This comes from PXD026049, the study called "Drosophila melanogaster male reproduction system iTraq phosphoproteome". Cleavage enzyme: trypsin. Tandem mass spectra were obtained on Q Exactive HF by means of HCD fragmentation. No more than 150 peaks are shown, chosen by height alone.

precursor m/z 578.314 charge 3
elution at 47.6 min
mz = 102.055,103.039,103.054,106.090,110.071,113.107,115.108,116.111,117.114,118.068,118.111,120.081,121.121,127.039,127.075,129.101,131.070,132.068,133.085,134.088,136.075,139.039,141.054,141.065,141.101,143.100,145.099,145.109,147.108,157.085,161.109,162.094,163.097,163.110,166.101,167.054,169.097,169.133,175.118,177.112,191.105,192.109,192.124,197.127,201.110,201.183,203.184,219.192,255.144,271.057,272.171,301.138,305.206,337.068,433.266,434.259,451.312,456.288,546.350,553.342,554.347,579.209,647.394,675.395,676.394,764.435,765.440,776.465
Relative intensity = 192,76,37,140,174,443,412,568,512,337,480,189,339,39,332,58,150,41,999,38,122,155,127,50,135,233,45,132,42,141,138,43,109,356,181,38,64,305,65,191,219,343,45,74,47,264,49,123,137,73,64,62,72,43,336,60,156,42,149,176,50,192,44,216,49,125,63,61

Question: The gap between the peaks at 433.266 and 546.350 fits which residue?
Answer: Spacing 113.084 -> leucine or isoleucine (L/I), residue mass 113.084.

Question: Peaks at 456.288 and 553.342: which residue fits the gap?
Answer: The interval measures 97.054 and matches proline (P), residue mass 97.053.

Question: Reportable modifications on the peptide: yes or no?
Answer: Yes. What should be reported: an iTRAQ 8-plex tag on the N-terminus and phosphorylation on S7.

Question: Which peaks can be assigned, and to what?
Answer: 175.118 = y1 +R, 272.171 = y2 +P, 456.288 = y4 +AL, 553.342 = y5 +P, 433.266 = b1 +(itraq8)-Q, 546.350 = b2 +L, 675.395 = b3 +E, 255.144 = y2-NH3, 764.435 = y8-H3PO4, 647.394 = a3, 102.055 = imm(E), 113.107 = reporter ion, 115.108 = reporter ion, 116.111 = reporter ion, 117.114 = reporter ion, 118.111 = reporter ion, 121.121 = reporter ion, 554.347 = y5 isotope, 676.394 = b3 isotope, 765.440 = y8-H3PO4 isotope

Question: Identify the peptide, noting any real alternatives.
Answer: (itraq8)-QLEPVAS(ph)APALPR
Confidence in the match: confident